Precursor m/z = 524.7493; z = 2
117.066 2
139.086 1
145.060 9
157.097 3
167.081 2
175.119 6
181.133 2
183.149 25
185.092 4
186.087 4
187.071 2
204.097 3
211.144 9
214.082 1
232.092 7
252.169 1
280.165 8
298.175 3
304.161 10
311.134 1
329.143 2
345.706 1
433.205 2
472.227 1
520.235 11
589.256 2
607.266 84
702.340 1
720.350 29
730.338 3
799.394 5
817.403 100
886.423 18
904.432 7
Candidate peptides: {"SGSPISSEER": 0.99}
Chemical formula: C41H69N13O19 | Theoretical neutral mass: 1047.4833 Da | Mass error: +0.7 ppm | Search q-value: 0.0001 | Measured neutral mass: 1047.484 Da
Peaks accounted for:
| m/z | ion |
|---|---|
| 175.119 | y1 +R |
| 304.161 | y2 +E |
| 433.205 | y3 +E |
| 520.235 | y4 +S |
| 607.266 | y5 +S |
| 720.350 | y6 +I |
| 817.403 | y7 +P |
| 904.432 | y8 +S |
| 145.060 | b2 +SG |
| 232.092 | b3 +S |
| 329.143 | b4 +P |
| 589.256 | y5-H2O |
| 702.340 | y6-H2O |
| 799.394 | y7-H2O |
| 886.423 | y8-H2O |
| 472.227 | y9-H2O++ |
| 214.082 | b3-H2O |
| 311.134 | b4-H2O |
| 117.066 | a2 |
| 204.097 | a3 |
| 157.097 | int. SP-CO |
| 167.081 | int. SP-H2O |
| 183.149 | int. PI-CO |
| 185.092 | int. SP |
| 211.144 | int. PI |
| 280.165 | int. SPI-H2O |
| 298.175 | int. SPI |

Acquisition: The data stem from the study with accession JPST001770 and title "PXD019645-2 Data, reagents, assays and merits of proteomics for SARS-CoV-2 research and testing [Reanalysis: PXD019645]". Protein cleavage by trypsin. Instrument of acquisition: Orbitrap Fusion Lumos.